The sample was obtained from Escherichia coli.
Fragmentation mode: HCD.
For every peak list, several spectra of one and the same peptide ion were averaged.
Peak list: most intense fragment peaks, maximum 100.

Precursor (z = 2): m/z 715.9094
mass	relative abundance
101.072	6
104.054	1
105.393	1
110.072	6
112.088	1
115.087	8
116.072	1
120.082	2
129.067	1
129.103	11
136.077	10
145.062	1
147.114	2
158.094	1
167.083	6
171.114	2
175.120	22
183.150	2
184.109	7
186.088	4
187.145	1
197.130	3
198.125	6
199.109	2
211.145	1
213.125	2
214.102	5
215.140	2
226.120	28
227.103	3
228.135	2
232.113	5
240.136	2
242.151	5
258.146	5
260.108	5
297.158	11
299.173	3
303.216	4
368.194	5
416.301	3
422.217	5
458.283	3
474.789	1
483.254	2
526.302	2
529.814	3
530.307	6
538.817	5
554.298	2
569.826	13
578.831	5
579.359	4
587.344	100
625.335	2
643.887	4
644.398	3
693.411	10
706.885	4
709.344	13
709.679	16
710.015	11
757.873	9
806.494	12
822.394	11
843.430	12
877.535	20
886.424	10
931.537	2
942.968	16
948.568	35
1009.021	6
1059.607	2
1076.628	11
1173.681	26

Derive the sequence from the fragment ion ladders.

The precursor at m/z 715.9094 with charge 2+ has a neutral mass of 1429.804 Da.

y ions read from the C-terminal end; the starting point is water plus a proton (19.018):
y1 175.120: +156.102 = R
y2 303.216: +128.096 = K
y3 416.301: +113.085 = L/I
y4 579.359: +163.058 = Y
y5 693.411: +114.052 = N
y6 806.494: +113.083 = L/I
y7 877.535: +71.041 = A
y8 948.568: +71.033 = A
y9 1076.628: +128.060 = Q
y10 1173.681: +97.053 = P
From the final y ion to the whole peptide (MH+): 257.13 = a mass that would fit A + W, or E + K, or R + T

b ions, from the N-terminus, starting at a proton (1.007):
b2 145.062: +144.055 = a mass that would fit G + S
b3 258.146: +113.084 = L/I
b5 483.254: +225.108 = a mass that would fit P + Q
b6 554.298: +71.044 = A
b7 625.335: +71.037 = A

Sequence with mass gaps: (144.055 Da)LPQAALNYLKR. L is written for L/I.

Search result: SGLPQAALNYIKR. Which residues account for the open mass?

144.055 = SG (calculated 144.053)
Its calculated mass is 1429.804 Da, and the precursor gives 1429.804.

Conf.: 99%
What each peak is: 175.120: y1 | 303.216: y2 | 416.301: y3 | 579.359: y4 | 693.411: y5 | 806.494: y6 | 877.535: y7 | 948.568: y8 | 474.789: y8 2+ | 1076.628: y9 | 538.817: y9 2+ | 1173.681: y10 | 587.344: y10 2+ | 643.887: y11 2+ | 145.062: b2 | 258.146: b3 | 483.254: b5 | 554.298: b6 | 625.335: b7 | 158.094: y1-NH3 | 931.537: y8-NH3 | 1059.607: y9-NH3 | 530.307: y9-NH3 2+ | 578.831: y10-NH3 2+ | 240.136: b3-H2O | 526.302: a6 | 171.114: internal GL | 183.150: internal LP-CO | 198.125: internal PQ-CO | 211.145: internal LP | 226.120: internal PQ | 228.135: internal LN | 297.158: internal PQA | 299.173: internal ALN | 368.194: internal PQAA | 101.072: Imm-Q | 112.088: Imm-R-NH3 | 136.077: Imm-Y | 644.398: y11 2+ isotope